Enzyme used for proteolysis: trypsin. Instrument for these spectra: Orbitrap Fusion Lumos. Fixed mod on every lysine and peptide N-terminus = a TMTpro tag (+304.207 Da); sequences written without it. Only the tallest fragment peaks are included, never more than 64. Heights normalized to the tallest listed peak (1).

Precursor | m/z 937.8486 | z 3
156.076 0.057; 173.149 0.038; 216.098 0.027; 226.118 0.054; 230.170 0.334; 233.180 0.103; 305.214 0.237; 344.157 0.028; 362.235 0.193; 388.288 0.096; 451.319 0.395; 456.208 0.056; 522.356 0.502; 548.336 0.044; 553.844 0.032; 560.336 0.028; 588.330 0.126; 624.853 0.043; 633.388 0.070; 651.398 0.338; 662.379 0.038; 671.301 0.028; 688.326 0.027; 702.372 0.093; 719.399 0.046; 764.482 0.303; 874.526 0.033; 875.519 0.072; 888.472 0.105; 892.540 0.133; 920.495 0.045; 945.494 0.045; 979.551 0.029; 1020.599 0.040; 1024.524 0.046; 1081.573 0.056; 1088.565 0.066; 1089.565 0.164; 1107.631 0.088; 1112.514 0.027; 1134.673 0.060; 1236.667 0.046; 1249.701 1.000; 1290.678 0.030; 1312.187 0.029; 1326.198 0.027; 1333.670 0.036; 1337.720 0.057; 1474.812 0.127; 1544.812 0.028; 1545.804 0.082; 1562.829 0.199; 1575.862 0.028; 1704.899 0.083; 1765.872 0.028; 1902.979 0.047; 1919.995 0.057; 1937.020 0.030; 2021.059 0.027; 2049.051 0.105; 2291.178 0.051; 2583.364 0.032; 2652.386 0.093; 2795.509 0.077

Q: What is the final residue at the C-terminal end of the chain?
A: The residue is lysine (K).

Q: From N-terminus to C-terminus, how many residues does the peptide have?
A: Number of residues: 17.

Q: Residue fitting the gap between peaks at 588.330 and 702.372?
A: The spacing comes out at 114.042. That corresponds to asparagine (N), residue mass 114.043.

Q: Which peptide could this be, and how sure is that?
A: GPENKDPQTESQQLEAK 99%

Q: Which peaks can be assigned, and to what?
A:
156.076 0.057 [none]; 173.149 0.038 [none]; 216.098 0.027 [int. SQ]; 226.118 0.054 [int. PQ]; 230.170 0.334 [none]; 233.180 0.103 [none]; 305.214 0.237 [intact tag]; 344.157 0.028 [int. SQQ]; 362.235 0.193 [b1]; 388.288 0.096 [none]; 451.319 0.395 [y1]; 456.208 0.056 [int. PQTE]; 522.356 0.502 [y2]; 548.336 0.044 [int. KD]; 553.844 0.032 [none]; 560.336 0.028 [a3]; 588.330 0.126 [b3]; 624.853 0.043 [none]; 633.388 0.070 [y3-H2O]; 651.398 0.338 [y3]; 662.379 0.038 [int. NKD]; 671.301 0.028 [int. PQTESQ]; 688.326 0.027 [none]; 702.372 0.093 [b4]; 719.399 0.046 [none]; 764.482 0.303 [y4]; 874.526 0.033 [y5-H2O]; 875.519 0.072 [y5-NH3]; 888.472 0.105 [int. PENKD]; 892.540 0.133 [y5]; 920.495 0.045 [none]; 945.494 0.045 [none]; 979.551 0.029 [none]; 1020.599 0.040 [y6]; 1024.524 0.046 [b13(2+)]; 1081.573 0.056 [none]; 1088.565 0.066 [none]; 1089.565 0.164 [none]; 1107.631 0.088 [y7]; 1112.514 0.027 [none]; 1134.673 0.060 [b5]; 1236.667 0.046 [y8]; 1249.701 1.000 [b6]; 1290.678 0.030 [none]; 1312.187 0.029 [none]; 1326.198 0.027 [none]; 1333.670 0.036 [none]; 1337.720 0.057 [y9]; 1474.812 0.127 [b8]; 1544.812 0.028 [y11-H2O]; 1545.804 0.082 [y11-NH3]; 1562.829 0.199 [y11]; 1575.862 0.028 [b9]; 1704.899 0.083 [b10]; 1765.872 0.028 [none]; 1902.979 0.047 [b12-NH3]; 1919.995 0.057 [b12]; 1937.020 0.030 [none]; 2021.059 0.027 [none]; 2049.051 0.105 [none]; 2291.178 0.051 [none]; 2583.364 0.032 [none]; 2652.386 0.093 [none]; 2795.509 0.077 [none]

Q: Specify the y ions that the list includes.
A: y1, y2, y3, y4, y5, y6, y7, y8, y9 and y11.

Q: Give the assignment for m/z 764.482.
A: Assignment for m/z 764.482: y4, i.e. the last 4 residues (LEAK), charge 1+.

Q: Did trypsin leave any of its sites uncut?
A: Missed cleavages: 1; C-terminal to K5.

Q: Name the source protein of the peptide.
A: BAG family molecular chaperone regulator 3 (Bag3, Q9JLV1), residues 541 to 557.